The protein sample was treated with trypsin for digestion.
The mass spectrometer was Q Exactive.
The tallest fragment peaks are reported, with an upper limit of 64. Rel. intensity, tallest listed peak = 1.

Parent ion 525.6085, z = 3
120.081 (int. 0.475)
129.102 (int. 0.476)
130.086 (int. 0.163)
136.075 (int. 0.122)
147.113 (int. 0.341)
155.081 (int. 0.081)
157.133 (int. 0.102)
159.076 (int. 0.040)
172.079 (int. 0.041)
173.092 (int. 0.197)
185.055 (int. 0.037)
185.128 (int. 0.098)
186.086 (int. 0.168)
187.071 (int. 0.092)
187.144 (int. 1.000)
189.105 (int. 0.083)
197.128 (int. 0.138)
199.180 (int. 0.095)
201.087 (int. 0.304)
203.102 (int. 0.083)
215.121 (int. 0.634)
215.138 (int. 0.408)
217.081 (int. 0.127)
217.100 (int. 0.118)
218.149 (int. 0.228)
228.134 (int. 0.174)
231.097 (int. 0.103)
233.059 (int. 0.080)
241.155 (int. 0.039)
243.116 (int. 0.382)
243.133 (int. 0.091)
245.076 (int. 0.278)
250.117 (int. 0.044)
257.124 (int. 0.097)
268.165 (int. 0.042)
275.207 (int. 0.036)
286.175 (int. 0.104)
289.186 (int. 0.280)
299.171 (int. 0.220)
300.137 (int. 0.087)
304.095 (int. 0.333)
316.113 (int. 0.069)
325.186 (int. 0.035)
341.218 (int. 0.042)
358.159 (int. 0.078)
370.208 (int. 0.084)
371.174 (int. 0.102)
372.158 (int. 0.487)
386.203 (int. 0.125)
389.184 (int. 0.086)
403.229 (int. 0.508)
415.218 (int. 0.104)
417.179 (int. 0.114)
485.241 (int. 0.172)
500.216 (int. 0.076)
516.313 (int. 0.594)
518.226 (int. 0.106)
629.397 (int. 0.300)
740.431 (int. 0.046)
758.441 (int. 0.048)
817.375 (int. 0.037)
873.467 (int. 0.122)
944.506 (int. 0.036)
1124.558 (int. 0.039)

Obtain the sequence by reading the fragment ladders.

The neutral mass of the precursor (m/z 525.6085, 3+) is 1573.804 Da.

Beginning at water plus a proton (19.018), read the y ions from the C-terminus:
y1 147.113: +128.095 = K
y2 218.149: +71.036 = A
y3 289.186: +71.037 = A
y4 403.229: +114.043 = N
y5 516.313: +113.084 = L/I
y6 629.397: +113.084 = L/I
y7 758.441: +129.044 = E
y8 873.467: +115.026 = D
y9 944.506: +71.039 = A
Taking the last y ion from MH+ leaves 630.30 = residues left unassigned

Stepping through the b ions from the N-terminus, beginning from a proton (1.007):
b2 215.138: +214.131 = a gap that fits L/I + T (order open)
b3 286.175: +71.037 = A
b4 415.218: +129.043 = E
b5 518.226: +103.008 = C
b? 817.375: +299.149 = a gap that fits L/I + W (order open)

From b 518.226, y 944.506 and the neutral mass: 113.09 = L/I

Together the steps give <214.131>AECLADELLNAAK, with each open stretch written as its mass. Mass does not tell L from I, so L stands for either.

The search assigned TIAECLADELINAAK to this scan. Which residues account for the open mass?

214.131 Da is TI, whose residues add up to 214.132.
Peptide mass: 1573.802 Da (calculated).

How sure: 99%
Peak assignments: 147.113 y1; 218.149 y2; 289.186 y3; 403.229 y4; 516.313 y5; 629.397 y6; 758.441 y7; 873.467 y8; 944.506 y9; 215.138 b2; 286.175 b3; 415.218 b4; 518.226 b5; 817.375 b8; 129.102 y1-H2O; 130.086 y1-NH3; 386.203 y4-NH3; 740.431 y7-H2O; 197.128 b2-H2O; 268.165 b3-H2O; 500.216 b5-H2O; 187.144 a2; 157.133 int(IA-CO); 159.076 int(AD-CO); 173.092 int(AE-CO); 185.128 int(IA); 186.086 int(NA); 187.071 int(AD); 189.105 int(CL-CO); 201.087 int(AE); 217.081 int(DE-CO); 217.100 int(CL); 228.134 int(IN); 233.059 int(EC); 243.133 int(EL); 245.076 int(DE); 257.124 int(NAA); 299.171 int(INA); 304.095 int(AEC); 316.113 int(ADE); 341.218 int(LIN); 358.159 int(DEL); 370.208 int(INAA); 417.179 int(IAEC)